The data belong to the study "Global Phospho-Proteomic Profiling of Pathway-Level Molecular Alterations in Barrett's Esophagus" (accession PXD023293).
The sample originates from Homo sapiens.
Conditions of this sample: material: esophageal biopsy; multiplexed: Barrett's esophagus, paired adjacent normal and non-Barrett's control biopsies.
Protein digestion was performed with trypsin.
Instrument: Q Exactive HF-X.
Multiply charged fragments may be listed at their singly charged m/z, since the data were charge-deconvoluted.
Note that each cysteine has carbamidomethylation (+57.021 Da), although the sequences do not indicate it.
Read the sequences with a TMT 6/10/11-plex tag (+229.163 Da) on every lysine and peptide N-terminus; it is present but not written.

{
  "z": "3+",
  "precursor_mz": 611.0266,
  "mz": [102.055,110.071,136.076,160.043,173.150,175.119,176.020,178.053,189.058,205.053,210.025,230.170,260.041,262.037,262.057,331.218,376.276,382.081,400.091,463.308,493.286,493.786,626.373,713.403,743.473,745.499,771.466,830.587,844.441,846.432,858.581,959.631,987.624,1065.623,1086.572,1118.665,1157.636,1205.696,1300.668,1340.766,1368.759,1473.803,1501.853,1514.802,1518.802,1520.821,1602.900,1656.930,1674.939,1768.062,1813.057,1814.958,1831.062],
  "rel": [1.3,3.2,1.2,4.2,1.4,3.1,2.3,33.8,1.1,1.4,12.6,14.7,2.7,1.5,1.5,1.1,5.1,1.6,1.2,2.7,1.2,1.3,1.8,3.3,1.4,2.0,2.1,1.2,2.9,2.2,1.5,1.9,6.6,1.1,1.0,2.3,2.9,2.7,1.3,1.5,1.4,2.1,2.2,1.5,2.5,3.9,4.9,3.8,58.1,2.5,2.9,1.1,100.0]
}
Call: TGKLEMSYSK
Probability correct: 90%
Lower-ranked matches: none close
Modifications: only the fixed ones | Share of listed intensity explained: 48% | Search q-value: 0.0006 | Neutral mass: 1830.058 Da | Residues the ladder does not order: G2-K3
Peak annotations: y(1) at 376.276 | y(2) at 463.308 | y(3) at 626.373 | y(4) at 713.403 | y(5) at 844.441 | y(7) at 1086.572 | b(1) at 331.218 | b(3) at 745.499 | b(4) at 858.581 | b(5) at 987.624 | b(6) at 1118.665 | b(7) at 1205.696 | b(8) at 1368.759 | a(4) at 830.587 | a(5) at 959.631 | a(8) at 1340.766 | p at 1831.062 | Imm-E at 102.055 | Imm-Y at 136.076 | cleaved tag at 230.170